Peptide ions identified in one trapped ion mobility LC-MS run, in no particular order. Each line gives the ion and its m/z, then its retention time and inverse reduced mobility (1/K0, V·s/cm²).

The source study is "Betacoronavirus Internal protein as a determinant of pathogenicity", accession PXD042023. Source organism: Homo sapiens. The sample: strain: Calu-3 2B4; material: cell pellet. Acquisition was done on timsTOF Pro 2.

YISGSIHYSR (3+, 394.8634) RT 16.7 min; 1/K0 = 0.750
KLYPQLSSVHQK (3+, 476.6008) RT 16.2 min; 1/K0 = 0.804
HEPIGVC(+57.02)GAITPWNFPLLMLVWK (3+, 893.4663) RT 58.5 min; 1/K0 = 1.028
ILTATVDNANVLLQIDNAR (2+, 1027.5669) RT 45.8 min; 1/K0 = 1.200
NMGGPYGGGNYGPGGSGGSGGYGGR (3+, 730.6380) RT 25.0 min; 1/K0 = 0.958
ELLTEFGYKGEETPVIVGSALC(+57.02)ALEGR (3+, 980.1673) RT 52.0 min; 1/K0 = 1.239
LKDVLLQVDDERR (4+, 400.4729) RT 26.3 min; 1/K0 = 0.739
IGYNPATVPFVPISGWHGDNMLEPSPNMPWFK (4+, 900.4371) RT 53.6 min; 1/K0 = 1.107
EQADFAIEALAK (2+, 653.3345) RT 39.5 min; 1/K0 = 0.961
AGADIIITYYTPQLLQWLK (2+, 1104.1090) RT 57.2 min; 1/K0 = 1.235
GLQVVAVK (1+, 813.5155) RT 29.3 min; 1/K0 = 1.026
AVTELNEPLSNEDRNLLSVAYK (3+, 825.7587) RT 41.5 min; 1/K0 = 0.979
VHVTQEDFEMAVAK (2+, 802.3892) RT 30.2 min; 1/K0 = 1.091
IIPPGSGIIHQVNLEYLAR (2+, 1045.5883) RT 44.0 min; 1/K0 = 1.282
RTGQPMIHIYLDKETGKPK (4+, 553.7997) RT 20.8 min; 1/K0 = 0.837
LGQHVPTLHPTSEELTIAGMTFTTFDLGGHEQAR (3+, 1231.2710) RT 46.3 min; 1/K0 = 1.337
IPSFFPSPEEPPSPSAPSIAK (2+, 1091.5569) RT 44.6 min; 1/K0 = 1.232
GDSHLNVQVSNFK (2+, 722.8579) RT 24.7 min; 1/K0 = 1.000
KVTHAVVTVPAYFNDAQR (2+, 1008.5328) RT 29.2 min; 1/K0 = 1.186
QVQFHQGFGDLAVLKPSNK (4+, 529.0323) RT 35.5 min; 1/K0 = 0.873
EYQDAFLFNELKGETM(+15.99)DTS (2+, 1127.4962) RT 45.9 min; 1/K0 = 1.212